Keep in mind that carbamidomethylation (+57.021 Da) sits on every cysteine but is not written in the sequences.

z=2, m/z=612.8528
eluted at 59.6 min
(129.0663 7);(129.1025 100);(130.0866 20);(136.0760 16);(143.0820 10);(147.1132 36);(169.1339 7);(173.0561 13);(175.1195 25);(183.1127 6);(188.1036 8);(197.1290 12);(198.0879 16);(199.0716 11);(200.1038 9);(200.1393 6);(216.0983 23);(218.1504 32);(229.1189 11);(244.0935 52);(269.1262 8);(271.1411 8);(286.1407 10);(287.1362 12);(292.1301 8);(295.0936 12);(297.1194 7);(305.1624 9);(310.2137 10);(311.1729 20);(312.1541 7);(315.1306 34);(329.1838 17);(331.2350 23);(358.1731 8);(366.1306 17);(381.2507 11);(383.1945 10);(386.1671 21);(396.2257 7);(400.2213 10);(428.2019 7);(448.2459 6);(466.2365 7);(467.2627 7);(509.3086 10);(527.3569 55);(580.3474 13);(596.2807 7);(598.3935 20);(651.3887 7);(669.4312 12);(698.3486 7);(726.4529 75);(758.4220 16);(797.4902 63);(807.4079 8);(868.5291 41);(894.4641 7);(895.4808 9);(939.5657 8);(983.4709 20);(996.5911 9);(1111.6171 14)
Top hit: LDGAAAGAAPVLAK (prob. 99%)
Theoretical neutral mass: 1223.6874 Da | Precursor mass error: +3.0 ppm | Share of listed intensity explained: 60% | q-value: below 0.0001 | Measured neutral mass: 1223.691 Da
Assigned peaks:
| m/z | ion |
|---|---|
| 147.1132 | y1 |
| 218.1504 | y2 |
| 331.2350 | y3 |
| 527.3569 | y5 |
| 598.3935 | y6 |
| 669.4312 | y7 |
| 726.4529 | y8 |
| 797.4902 | y9 |
| 868.5291 | y10 |
| 939.5657 | y11 |
| 996.5911 | y12 |
| 1111.6171 | y13 |
| 229.1189 | b2 |
| 286.1407 | b3 |
| 698.3486 | b9 |
| 894.4641 | b11 |
| 129.1025 | y1-H2O |
| 130.0866 | y1-NH3 |
| 200.1393 | y2-H2O |
| 200.1038 | internal GAA |
| 244.0935 | internal DGA |
| 271.1411 | internal GAAA |
| 310.2137 | internal PVL |
| 315.1306 | internal DGAA |
| 381.2507 | internal APVL |

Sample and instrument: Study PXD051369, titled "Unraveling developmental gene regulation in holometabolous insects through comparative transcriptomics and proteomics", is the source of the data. The biological material was derived from Bombyx mori. Sample details: material: whole animal; time: pupa, day 3 post-pupation; stage: pupa. The proteins underwent trypsin digestion. Mass spectrometer: Orbitrap Exploris 480. Fragmentation method: HCD.